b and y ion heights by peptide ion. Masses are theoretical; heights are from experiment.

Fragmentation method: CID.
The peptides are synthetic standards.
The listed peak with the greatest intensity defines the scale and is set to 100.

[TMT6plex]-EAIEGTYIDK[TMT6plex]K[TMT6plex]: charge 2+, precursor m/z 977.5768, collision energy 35
359.213 <7> b1
376.276 <20> y1
430.250 <12> b2
543.334 <20> b3
641.892 <13> y7^2
672.377 <23> b4
706.414 <4> y8^2
729.398 <6> b5
733.534 <100> y2
762.956 <4> y9^2
789.943 <4> b10^2
798.474 <21> y10^2
830.446 <14> b6
848.561 <20> y3
961.645 <15> y4
993.509 <11> b7
1106.593 <11> b8
1124.708 <5> y5
1221.620 <68> b9
1225.756 <5> y6
1282.777 <23> y7
1411.820 <12> y8
1524.904 <4> y9
1578.878 <3> b10
1595.941 <6> y10

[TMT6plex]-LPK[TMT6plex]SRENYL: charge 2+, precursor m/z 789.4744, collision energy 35
343.254 <38> b1
440.307 <1> b2
520.853 <12> b5^2
569.825 <2> y7^2
585.374 <19> b6^2
618.351 <79> y8^2
642.395 <24> b7^2
694.352 <7> y5
723.927 <46> b8^2
781.384 <70> y6
797.565 <3> b3
884.597 <1> b4
1138.642 <2> y7
1235.695 <100> y8

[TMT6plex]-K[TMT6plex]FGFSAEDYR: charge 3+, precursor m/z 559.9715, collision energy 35
338.182 <67> y2
469.797 <2> b4^2
513.313 <1> b5^2
548.831 <2> b6^2
587.428 <1> b1
613.353 <3> b7^2
670.866 <100> b8^2
752.398 <2> b9^2

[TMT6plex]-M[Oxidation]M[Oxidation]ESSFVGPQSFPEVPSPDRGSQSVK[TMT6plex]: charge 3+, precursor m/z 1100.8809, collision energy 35
495.798 <62> y7^2
693.881 <38> y11^2
743.415 <100> y12^2
856.462 <75> y14^2
929.997 <12> y15^2
973.513 <12> y16^2
1073.484 <62> b7
1086.068 <12> y18^2
1114.579 <50> y19^2
1164.113 <25> y20^2
1237.647 <25> y21^2
1324.680 <38> y23^2
1386.754 <38> y11
1463.183 <25> b25^2
1589.718 <12> b12
1711.918 <25> y14

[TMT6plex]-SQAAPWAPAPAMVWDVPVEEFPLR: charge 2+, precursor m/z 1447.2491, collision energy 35
445.261 <11> b2
516.298 <25> b3
532.324 <9> y4
587.335 <57> b4
661.367 <8> y5
684.388 <6> b5
790.409 <3> y6
844.429 <1> y14^2
870.467 <34> b6
889.478 <1> y7
892.956 <1> y15^2
928.474 <1> y16^2
941.504 <63> b7
977.001 <2> y17^2
986.531 <50> y8
1012.519 <3> y18^2
1038.557 <5> b8
1085.599 <93> y9
1105.559 <2> y19^2
1109.594 <19> b9
1154.085 <7> y20^2
1189.604 <3> y21^2
1200.626 <13> y10
1206.647 <2> b10
1225.122 <3> y22^2
1277.684 <5> b11
1289.152 <1> y23^2
1386.705 <24> y11
1408.724 <6> b12
1485.774 <12> y12
1507.793 <8> b13
1616.814 <7> y13
1687.851 <3> y14
1693.872 <4> b14
1784.904 <38> y15
1808.899 <32> b15
1855.941 <6> y16
1907.968 <15> b16
1952.994 <100> y17

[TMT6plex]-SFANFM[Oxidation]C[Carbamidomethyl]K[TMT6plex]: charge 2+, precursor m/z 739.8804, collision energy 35
317.202 <24> b1
376.276 <41> y1
464.271 <37> b2
472.730 <12> y5^2
535.308 <50> b3
536.306 <34> y2
581.783 <5> y7^2
649.351 <100> b4
683.342 <39> y3
796.419 <37> b5
830.410 <40> y4
943.455 <15> b6
944.453 <46> y5
1015.490 <33> y6
1103.485 <18> b7
1162.559 <41> y7

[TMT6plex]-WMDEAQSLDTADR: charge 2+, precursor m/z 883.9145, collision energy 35
345.674 <5> y6^2
361.183 <2> y3
389.190 <1> y7^2
416.250 <18> b1
462.231 <62> y4
547.290 <12> b2
577.258 <6> y5
662.317 <100> b3
676.293 <1> y12^2
690.342 <5> y6
777.374 <18> y7
791.360 <27> b4
862.397 <25> b5
905.432 <4> y8
976.469 <22> y9
990.455 <20> b6
1077.487 <10> b7
1105.512 <78> y10
1190.571 <8> b8
1220.539 <17> y11
1305.598 <72> b9
1351.579 <26> y12
1406.646 <3> b10
1477.683 <2> b11
1592.710 <43> b12

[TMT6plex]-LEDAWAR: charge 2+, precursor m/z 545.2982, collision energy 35
175.119 <7> y1
246.156 <1> y2
343.254 <6> b1
432.235 <2> y3
472.297 <11> b2
503.272 <100> y4
587.324 <90> b3
618.299 <10> y5
658.361 <21> b4
747.342 <9> y6
844.440 <20> b5
915.477 <19> b6

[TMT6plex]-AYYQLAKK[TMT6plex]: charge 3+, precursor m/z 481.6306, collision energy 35
252.689 <13> y2^2
288.208 <17> y3^2
301.207 <2> b1
344.750 <12> y4^2
376.276 <100> y1
408.779 <2> y5^2
464.271 <38> b2
490.311 <2> y6^2
504.371 <79> y2
571.842 <4> y7^2
575.408 <68> y3
627.334 <38> b3
688.492 <19> y4
755.393 <65> b4
868.477 <16> b5
939.514 <17> b6

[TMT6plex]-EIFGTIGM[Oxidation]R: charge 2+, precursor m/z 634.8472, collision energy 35
322.154 <2> y2
325.668 <2> y6^2
359.213 <100> b1
379.176 <8> y3
455.744 <3> y8^2
472.297 <87> b2
492.260 <15> y4
619.365 <70> b3
650.329 <28> y6
676.387 <18> b4
777.434 <55> b5
797.397 <92> y7
890.518 <68> b6
910.482 <74> y8
947.540 <46> b7
1094.575 <42> b8

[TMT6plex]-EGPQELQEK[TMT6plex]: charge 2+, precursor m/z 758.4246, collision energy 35
359.213 <51> b1
376.276 <45> y1
416.234 <20> b2
505.318 <32> y2
513.287 <2> b3
550.811 <2> y7^2
579.322 <3> y8^2
633.377 <43> y3
641.346 <25> b4
746.461 <57> y4
770.388 <51> b5
875.504 <23> y5
883.472 <32> b6
1003.562 <4> y6
1011.531 <31> b7
1100.615 <41> y7
1140.573 <59> b8
1157.636 <100> y8

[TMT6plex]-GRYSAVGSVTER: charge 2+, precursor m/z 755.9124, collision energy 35
287.192 <5> b1
304.162 <3> y2
374.203 <5> y7^2
405.209 <8> y3
432.250 <11> b6^2
443.293 <18> b2
453.238 <3> y9^2
504.278 <18> y4
534.770 <11> y10^2
553.811 <16> b9^2
591.310 <8> y5
604.335 <39> b10^2
606.356 <8> b3
612.820 <11> y11^2
648.331 <84> y6
668.857 <58> b11^2
693.388 <45> b4
764.425 <11> b5
818.437 <5> y8
863.494 <11> b6
905.469 <21> y9
920.515 <13> b7
1007.547 <5> b8
1068.532 <47> y10
1106.616 <11> b9
1207.663 <5> b10
1336.706 <100> b11

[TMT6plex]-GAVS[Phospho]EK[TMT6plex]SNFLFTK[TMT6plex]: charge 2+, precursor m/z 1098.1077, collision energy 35
358.229 <31> b2
376.276 <65> y1
457.297 <59> b3
477.323 <63> y2
543.313 <3> y7^2
555.802 <1> b6^2
599.318 <3> b7^2
624.296 <95> b4
656.339 <19> b8^2
721.942 <53> y8^2
729.873 <12> b9^2
737.476 <60> y4
753.338 <10> b5
786.415 <30> b10^2
859.950 <15> b11^2
869.963 <16> y10^2
884.544 <44> y5
910.473 <29> b12^2
919.497 <15> y11^2
955.015 <13> y12^2
998.587 <78> y6
1085.619 <36> y7
1110.596 <9> b6
1197.628 <5> b7
1311.671 <16> b8
1442.877 <70> y8
1458.739 <15> b9
1571.920 <100> y9
1718.892 <15> b11
1738.918 <28> y10
1819.940 <12> b12
1837.987 <7> y11

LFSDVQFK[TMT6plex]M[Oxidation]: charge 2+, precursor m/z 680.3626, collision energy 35
261.160 <6> b2
348.192 <4> b3
399.723 <4> y4^2
449.257 <12> y5^2
463.219 <10> b4
506.770 <4> y6^2
523.311 <56> y2
550.286 <27> y7^2
562.287 <29> b5
597.840 <100> b8^2
623.821 <8> y8^2
670.380 <52> y3
690.346 <10> b6
798.438 <85> y4
837.414 <19> b7
897.507 <15> y5
1012.534 <8> y6
1099.566 <17> y7
1194.672 <6> b8